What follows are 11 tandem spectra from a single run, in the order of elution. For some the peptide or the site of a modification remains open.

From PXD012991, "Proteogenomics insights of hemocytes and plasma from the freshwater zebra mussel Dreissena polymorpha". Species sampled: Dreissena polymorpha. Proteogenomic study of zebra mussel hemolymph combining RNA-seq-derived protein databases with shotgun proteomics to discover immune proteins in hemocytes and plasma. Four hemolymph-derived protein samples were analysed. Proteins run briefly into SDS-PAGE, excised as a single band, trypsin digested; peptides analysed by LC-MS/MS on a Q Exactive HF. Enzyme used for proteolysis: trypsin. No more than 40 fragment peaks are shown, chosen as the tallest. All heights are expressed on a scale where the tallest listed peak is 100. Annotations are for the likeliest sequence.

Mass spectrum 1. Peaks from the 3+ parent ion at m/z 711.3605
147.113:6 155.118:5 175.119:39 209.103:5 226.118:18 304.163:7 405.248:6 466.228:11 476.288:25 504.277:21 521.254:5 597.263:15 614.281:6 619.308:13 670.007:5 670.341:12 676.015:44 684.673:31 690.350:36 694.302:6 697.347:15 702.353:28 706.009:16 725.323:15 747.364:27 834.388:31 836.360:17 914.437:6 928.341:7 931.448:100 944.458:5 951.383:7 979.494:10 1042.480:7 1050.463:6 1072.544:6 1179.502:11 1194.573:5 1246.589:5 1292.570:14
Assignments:
175.119	y1 +R
304.163	y2 +E
504.277	y4 +TV
619.308	y5 +D
690.350	y6 +A
747.364	y7 +G
834.388	y8 +S
931.448	y9 +P
466.228	y9++
405.248	b3 +KYL
476.288	b4 +A
1072.544	b10
914.437	b18++
1042.480	y10-NH3
521.254	y10-H2O++
614.281	y12-H2O++
226.118	int(PQ)
597.263	int(PQQGGE)
Plausible peptides: {"KYLAPQQGGEQPSGADTVER picked at isotope +1": 0.90}
Modified residues: none

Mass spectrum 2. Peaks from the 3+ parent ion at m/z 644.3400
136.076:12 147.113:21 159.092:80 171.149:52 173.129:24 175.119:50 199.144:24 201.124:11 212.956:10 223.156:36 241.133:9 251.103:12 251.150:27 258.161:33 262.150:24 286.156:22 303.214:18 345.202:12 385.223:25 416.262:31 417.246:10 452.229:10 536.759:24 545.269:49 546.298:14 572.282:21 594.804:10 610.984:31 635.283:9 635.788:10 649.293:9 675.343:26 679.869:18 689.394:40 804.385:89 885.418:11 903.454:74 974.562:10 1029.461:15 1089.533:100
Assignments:
147.113	y1 +K
974.562	y9
679.869	y13++
251.150	b2 +HL
572.282	b5 +SYA
885.418	b8 +PSE
223.156	a2
136.076	imm(Y)
Plausible peptides: {"HLSYAPSEAGKQNLTSVK picked at isotope +1": 0.70}

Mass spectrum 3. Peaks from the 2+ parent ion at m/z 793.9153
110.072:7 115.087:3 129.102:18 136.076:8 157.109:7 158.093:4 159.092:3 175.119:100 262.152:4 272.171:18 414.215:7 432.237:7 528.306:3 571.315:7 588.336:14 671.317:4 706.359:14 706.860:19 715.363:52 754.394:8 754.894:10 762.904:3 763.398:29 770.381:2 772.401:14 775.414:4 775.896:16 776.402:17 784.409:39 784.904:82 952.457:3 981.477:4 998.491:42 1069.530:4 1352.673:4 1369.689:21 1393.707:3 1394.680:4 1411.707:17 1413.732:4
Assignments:
175.119	y1 +R
588.336	y4 +AWR
715.363	y11++
414.215	b3 +RQE
671.317	b5 +QE
770.381	b6 +V
998.491	b8 +LD
1069.530	b9 +A
1411.707	b11 +WR
706.359	b11++
157.109	y1-H2O
158.093	y1-NH3
571.315	y4-NH3
1393.707	b11-H2O
1394.680	b11-NH3
784.409	parent-H2O++
784.904	parent-NH3++
159.092	imm(W)
706.860	b11++ 13C
Plausible peptides: {"RQEQEVLDAWRR picked at isotope +1": 0.99}
Modified residues: none

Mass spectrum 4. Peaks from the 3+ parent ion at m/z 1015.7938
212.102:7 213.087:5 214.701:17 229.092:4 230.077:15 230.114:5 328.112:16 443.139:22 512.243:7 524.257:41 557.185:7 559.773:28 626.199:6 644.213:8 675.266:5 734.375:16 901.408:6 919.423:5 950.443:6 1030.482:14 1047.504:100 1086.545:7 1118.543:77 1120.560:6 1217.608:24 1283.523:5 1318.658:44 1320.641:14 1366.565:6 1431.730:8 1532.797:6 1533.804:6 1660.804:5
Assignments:
734.375	y7
950.443	y9 +TD
1047.504	y10 +P
524.257	y10++
1118.543	y11 +A
559.773	y11++
1217.608	y12 +V
1318.658	y13 +T
1431.730	y14 +I
1532.797	y15 +T
1086.545	y21++
230.077	b2 +DN
557.185	b5 +PDD
1030.482	y10-NH3
212.102	int(NP)
213.087	int(PD)
229.092	int(NN)
230.114	int(QT)
328.112	int(PDD)
443.139	int(PDDD)
512.243	int(PSNNV)
644.213	int(PDDDNS)
1533.804	y15 13C
Plausible peptides: {"DNPDDDNSPSNNVQTITVAPTDNSSGNKK picked at isotope +1": 0.75, "DNPDDDN(deam)SPSNNVQTITVAPTDNSSGNKK": 0.10}
The 1 Da shift has two readings: isotope or deamidation.

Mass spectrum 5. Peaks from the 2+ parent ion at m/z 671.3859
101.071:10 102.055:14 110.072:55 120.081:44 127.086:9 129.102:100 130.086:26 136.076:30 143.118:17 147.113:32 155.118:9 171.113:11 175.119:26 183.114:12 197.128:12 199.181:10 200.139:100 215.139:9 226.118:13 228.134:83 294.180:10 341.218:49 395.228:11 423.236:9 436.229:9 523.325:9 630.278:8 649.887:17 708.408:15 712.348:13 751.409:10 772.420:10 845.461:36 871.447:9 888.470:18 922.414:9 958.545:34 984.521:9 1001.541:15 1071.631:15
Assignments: none made
Plausible peptides: no peptide assigned

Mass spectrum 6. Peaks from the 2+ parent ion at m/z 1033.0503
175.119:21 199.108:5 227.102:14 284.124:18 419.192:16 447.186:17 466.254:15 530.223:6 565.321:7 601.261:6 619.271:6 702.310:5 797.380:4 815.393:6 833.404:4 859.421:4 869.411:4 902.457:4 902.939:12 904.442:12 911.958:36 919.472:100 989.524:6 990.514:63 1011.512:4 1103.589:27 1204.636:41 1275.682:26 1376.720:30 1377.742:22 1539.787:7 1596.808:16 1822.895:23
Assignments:
175.119	y1 +R
466.254	y4 +GPH
565.321	y5 +V
919.472	y8 +PQE
990.514	y9 +A
1103.589	y10 +L
1204.636	y11 +T
1275.682	y12 +A
1376.720	y13 +T
1539.787	y14 +Y
1596.808	y15 +G
1822.895	y17 +PE
911.958	y17++
902.457	y8-NH3
902.939	y17-H2O++
199.108	int(PE-CO)
227.102	int(PE)
284.124	int(PEG)
447.186	int(PEGY)
619.271	int(PEGYTA)
Plausible peptides: {"KIPEGYTATLAPQEVGPHR picked at isotope +1": 0.99}
Modified residues: none

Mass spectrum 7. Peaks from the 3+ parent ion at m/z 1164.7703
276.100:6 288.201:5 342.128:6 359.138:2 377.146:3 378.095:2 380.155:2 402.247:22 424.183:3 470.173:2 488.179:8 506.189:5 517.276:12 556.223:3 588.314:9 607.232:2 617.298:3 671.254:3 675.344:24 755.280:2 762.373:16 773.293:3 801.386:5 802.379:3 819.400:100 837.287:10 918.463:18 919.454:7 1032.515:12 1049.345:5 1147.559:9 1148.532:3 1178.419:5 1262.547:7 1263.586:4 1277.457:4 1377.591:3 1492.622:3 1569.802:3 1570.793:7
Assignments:
288.201	y2 +LR
402.247	y3 +N
517.276	y4 +D
588.314	y5 +A
675.344	y6 +S
762.373	y7 +S
819.400	y8 +G
918.463	y9 +V
1148.532	y11 +DD
1492.622	y14 +NDD
276.100	b3 +AGM(ox)
377.146	b4 +T
506.189	b5 +E
607.232	b6 +T
837.287	b8 +DD
1178.419	b11 +PDE
801.386	y8-H2O
802.379	y8-NH3
359.138	b4-H2O
488.179	b5-H2O
773.293	b8-CH4SO
342.128	int(PDE)
556.223	int(PDEVD)
671.254	int(PDEVDD)
Plausible peptides: {"AGM(ox)TETDDPDEVDDVYDDNDDDDVGSSADNLR picked at isotope +1": 0.60, "AGM(ox)TETDDPDEVDDVYDDN(deam)DDDDVGSSADNLR": 0.25}
The 1 Da shift has two readings: isotope or deamidation.

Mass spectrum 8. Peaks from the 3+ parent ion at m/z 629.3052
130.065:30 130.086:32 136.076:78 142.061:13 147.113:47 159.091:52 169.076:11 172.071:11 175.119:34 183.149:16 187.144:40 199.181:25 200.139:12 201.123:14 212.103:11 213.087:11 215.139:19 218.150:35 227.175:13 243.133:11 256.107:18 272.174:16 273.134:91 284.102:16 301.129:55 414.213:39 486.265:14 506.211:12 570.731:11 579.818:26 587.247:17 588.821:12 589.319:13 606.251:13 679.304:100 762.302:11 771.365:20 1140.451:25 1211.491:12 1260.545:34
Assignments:
147.113	y1 +K
218.150	y2 +A
771.365	y7
1260.545	y11
679.304	y12++ +P
301.129	b2 +NW
414.213	b3 +I
130.086	y1-NH3
200.139	y2-H2O
201.123	y2-NH3
284.102	b2-NH3
273.134	a2
199.181	int(II-CO)
212.103	int(PN)
227.175	int(II)
587.247	int(PPNYD)
136.076	imm(Y)
159.091	imm(W)
Plausible peptides: {"NWIIPPNYDHSEAEAK picked at isotope +2": 0.90}
Modified residues: none

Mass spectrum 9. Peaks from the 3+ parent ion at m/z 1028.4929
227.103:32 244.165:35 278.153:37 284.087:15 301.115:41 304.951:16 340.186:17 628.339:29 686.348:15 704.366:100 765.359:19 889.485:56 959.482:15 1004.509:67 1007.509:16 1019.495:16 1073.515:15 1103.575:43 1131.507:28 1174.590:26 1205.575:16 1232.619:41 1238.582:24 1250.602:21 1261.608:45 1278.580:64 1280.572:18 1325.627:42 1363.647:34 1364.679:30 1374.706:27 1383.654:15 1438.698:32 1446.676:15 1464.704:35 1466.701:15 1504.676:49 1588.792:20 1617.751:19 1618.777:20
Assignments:
278.153	y2 +MK
704.366	y6
889.485	y8 +GK
1004.509	y9 +D
1103.575	y10 +V
1232.619	y11 +E
1363.647	y12 +M
1464.704	y13 +T
301.115	b3 +GNE
1131.507	b10
1278.580	b11 +F
1504.676	b13 +PE
1617.751	b14 +L
686.348	y6-H2O
284.087	b3-NH3
227.103	int(PE)
340.186	int(PEL)
Plausible peptides: {"GNEMSEVLRDFPELTMEVDGKPESIMK picked at isotope +2": 0.90}
Modified residues: none

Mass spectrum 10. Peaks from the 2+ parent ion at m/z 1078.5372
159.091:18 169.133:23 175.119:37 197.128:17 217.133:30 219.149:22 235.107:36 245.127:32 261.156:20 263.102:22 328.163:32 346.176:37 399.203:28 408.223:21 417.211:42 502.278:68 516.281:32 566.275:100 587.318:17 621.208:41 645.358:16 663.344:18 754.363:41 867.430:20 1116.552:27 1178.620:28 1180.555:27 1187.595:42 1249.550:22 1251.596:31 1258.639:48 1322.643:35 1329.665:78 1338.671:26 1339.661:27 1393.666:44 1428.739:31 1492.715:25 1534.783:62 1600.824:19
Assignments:
175.119	y1 +R
566.275	y4 +PFM(ox)
1180.555	y9
1251.596	y10 +A
1322.643	y11 +A
1393.666	y12 +A
663.344	b6
502.278	y4-CH4SO
1116.552	y9-CH4SO
1187.595	y10-CH4SO
1258.639	y11-CH4SO
1329.665	y12-CH4SO
1428.739	y13-CH4SO
1600.824	y15-CH4SO
219.149	a2
328.163	int(AAAN)
346.176	int(PFT)
417.211	int(PFTA)
516.281	int(PFTAV)
587.318	int(PFTAVA)
Plausible peptides: {"FVPFTAVAAANC(cam)INIPFM(ox)R picked at isotope +1": 0.90}
Modified residues: carbamidomethylation on C12 and oxidation on M18

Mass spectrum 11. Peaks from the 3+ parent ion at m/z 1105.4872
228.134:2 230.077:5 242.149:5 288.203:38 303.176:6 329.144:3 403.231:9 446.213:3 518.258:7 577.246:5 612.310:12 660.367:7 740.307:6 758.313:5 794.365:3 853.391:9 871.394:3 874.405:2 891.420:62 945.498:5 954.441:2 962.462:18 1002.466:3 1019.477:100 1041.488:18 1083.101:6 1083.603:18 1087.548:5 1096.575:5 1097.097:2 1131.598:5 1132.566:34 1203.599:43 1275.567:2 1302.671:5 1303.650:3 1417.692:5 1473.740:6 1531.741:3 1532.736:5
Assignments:
288.203	y2 +LR
403.231	y3 +D
518.258	y4 +D
794.365	y6 +FE
891.420	y7 +P
446.213	y7++
962.462	y8 +A
1019.477	y9 +G
1132.566	y10 +I
1203.599	y11 +A
1302.671	y12 +V
1417.692	y13 +D
1531.741	y14 +N
758.313	b7
871.394	b8 +L
874.405	y7-NH3
1002.466	y9-NH3
577.246	b6-H2O
740.307	b7-H2O
853.391	b8-H2O
954.441	b9-H2O
230.077	int(ND)
242.149	int(AIG)
329.144	int(NDV)
1532.736	y14 13C
Plausible peptides: {"FGTSMAYLTDM(ox)NNDGFNDVAIGAPFEDDLR picked at isotope +2": 0.55, "FGTSMAYLTDM(ox)NN(deam)DGFNDVAIGAPFEDDLR picked at isotope +1": 0.10, "FGTSMAYLTDM(ox)N(deam)NDGFNDVAIGAPFEDDLR picked at isotope +1": 0.10, "FGTSMAYLTDM(ox)NNDGFN(deam)DVAIGAPFEDDLR picked at isotope +1": 0.10}
The 1 Da shift has two readings: isotope or deamidation.